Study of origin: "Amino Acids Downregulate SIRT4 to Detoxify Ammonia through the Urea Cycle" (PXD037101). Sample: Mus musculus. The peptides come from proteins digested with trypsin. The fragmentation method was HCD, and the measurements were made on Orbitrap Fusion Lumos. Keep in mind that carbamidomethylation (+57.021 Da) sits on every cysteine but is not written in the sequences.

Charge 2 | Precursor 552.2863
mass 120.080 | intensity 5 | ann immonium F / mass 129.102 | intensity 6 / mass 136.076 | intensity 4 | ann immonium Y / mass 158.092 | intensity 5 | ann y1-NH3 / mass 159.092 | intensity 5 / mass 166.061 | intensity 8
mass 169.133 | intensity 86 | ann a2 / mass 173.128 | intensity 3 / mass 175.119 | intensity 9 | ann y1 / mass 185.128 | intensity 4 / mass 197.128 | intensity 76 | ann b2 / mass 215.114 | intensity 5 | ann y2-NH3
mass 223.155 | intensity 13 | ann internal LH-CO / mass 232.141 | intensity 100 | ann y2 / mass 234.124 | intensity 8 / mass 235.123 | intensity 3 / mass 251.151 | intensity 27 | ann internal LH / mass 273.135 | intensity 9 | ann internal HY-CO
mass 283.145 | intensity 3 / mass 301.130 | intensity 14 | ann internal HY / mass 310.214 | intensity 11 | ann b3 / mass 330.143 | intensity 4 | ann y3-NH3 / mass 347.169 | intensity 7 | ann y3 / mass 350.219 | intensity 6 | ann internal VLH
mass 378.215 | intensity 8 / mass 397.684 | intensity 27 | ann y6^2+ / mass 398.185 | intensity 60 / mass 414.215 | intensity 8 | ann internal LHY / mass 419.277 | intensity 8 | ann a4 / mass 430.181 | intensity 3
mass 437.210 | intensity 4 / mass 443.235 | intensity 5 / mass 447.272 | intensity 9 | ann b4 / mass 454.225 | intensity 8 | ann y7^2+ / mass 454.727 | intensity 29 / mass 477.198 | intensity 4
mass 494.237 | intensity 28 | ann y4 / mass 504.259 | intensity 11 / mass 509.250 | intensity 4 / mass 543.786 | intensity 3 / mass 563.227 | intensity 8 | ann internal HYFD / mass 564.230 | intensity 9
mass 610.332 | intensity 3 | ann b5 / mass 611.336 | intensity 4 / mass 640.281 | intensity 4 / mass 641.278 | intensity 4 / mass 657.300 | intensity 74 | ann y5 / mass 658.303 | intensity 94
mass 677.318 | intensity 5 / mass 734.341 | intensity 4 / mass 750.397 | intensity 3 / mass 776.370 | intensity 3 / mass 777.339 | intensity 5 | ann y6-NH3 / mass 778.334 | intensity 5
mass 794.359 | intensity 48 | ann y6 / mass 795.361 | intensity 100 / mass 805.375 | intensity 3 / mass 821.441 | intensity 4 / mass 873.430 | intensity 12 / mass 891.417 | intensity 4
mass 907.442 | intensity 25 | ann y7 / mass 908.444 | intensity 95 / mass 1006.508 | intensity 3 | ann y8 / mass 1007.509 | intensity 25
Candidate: PVLHYFDGR
Estimated confidence: high, 99%
Theoretical neutral mass: 1102.5560 Da
Error: +1.9 ppm
Matched intensity: 54%
Backbone bonds with an ion: 8 of 8
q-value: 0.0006
Species: Mus musculus